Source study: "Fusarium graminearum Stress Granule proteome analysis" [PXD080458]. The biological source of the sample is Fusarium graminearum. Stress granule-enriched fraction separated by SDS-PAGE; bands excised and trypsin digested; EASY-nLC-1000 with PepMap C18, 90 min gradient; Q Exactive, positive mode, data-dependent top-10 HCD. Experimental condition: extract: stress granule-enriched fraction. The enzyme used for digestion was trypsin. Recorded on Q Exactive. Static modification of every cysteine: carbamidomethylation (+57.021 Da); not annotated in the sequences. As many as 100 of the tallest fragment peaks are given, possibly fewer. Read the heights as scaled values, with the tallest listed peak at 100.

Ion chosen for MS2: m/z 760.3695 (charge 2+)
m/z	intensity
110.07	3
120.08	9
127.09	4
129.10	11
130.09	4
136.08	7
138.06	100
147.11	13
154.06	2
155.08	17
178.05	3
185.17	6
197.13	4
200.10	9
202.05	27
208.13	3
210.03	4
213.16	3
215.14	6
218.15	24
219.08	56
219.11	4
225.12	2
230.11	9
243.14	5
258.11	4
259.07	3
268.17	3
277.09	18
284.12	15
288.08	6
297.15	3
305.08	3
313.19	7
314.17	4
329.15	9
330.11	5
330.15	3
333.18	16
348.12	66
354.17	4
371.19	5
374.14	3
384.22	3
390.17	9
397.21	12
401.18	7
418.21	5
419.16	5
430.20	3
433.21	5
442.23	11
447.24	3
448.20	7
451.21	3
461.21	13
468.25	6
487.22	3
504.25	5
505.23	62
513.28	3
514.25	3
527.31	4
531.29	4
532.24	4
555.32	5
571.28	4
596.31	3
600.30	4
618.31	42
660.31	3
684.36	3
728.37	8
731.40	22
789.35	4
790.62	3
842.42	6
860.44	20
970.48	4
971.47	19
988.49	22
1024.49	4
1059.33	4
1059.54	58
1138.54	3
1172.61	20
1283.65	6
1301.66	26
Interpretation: AM[+15.9949]ELAQEIIGDDAK (prob. 0.99)
PTMs: oxidation on M2
Molecular formula: C63H106N16O25S
Calculated monoisotopic mass: 1518.7236 Da
Explained intensity: 73%
Bonds covered: 12 of 13
Species: Gibberella zeae
Measured neutral mass: 1518.724 Da
Residues whose order the peaks leave open: A1-M2
Assigned peaks: 129.10 [y1-H2O], 130.09 [y1-NH3], 147.11 [y1], 155.08 [b2-CH4SO], 200.10 [int. AQ], 215.14 [int. EL-CO], 218.15 [y2], 219.08 [b2], 225.12 [int. EL-H2O], 230.11 [int. QE-CO], 243.14 [int. EL], 258.11 [int. QE], 259.07 [int. M[+15.9949]E-H2O], 277.09 [int. M[+15.9949]E], 284.12 [b3-CH4SO], 288.08 [int. GDD], 313.19 [int. LAQ], 314.17 [int. ELA], 329.15 [int. AQE], 330.11 [b3-H2O], 333.18 [y3], 348.12 [b3], 371.19 [int. QEI], 390.17 [int. M[+15.9949]EL], 397.21 [b4-CH4SO], 430.20 [y4-H2O], 433.21 [a4], 442.23 [int. ELAQ], 448.20 [y4], 461.21 [b4], 468.25 [b5-CH4SO], 487.22 [y5-H2O], 504.25 [a5], 505.23 [y5], 532.24 [b5], 596.31 [b6-CH4SO], 600.30 [y6-H2O], 618.31 [y6], 660.31 [b6], 728.37 [precursor-CH4SO^2], 731.40 [y7], 789.35 [b7], 842.42 [y8-H2O], 860.44 [y8], 970.48 [y9-H2O], 971.47 [y9-NH3], 988.49 [y9], 1059.54 [y10], 1172.61 [y11], 1283.65 [y12-H2O], 1301.66 [y12]